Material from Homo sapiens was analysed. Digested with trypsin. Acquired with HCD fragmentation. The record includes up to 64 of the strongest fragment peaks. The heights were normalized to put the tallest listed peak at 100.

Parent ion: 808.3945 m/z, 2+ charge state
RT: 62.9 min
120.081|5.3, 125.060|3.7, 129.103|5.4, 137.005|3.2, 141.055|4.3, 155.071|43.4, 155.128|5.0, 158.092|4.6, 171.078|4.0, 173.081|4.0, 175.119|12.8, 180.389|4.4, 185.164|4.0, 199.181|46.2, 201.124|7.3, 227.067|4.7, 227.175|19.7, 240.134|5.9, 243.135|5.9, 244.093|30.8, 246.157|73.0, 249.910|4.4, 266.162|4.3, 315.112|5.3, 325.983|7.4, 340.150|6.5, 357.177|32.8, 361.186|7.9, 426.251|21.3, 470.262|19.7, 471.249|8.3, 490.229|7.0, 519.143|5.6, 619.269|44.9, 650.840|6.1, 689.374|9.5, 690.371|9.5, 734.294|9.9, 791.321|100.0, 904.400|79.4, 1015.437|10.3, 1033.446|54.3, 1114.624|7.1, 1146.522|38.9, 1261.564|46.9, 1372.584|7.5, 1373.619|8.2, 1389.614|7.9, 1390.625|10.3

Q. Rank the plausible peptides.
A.
- LLQDLQ[Deamidated]LGDEEDAR, probability 99%

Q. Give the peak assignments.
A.
158.092  y1-NH3
175.119  y1
199.181  a2
227.175  b2
243.135  int. LQ[Deamidated]
244.093  int. QD
246.157  y2
357.177  int. LQD
361.186  y3
470.262  b4
471.249  int. DLQ[Deamidated]L
490.229  y4
619.269  y5
734.294  y6
791.321  y7
904.400  y8
1015.437  y9-H2O
1033.446  y9
1146.522  y10
1261.564  y11
1372.584  y12-NH3
1389.614  y12
1390.625  y12 isotope

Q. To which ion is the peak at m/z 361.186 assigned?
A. m/z 361.186 = y3; the last 3 residues (DAR), charge 1+.

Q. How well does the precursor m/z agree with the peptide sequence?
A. theoretical_mz=808.3941; error=+0.5 ppm.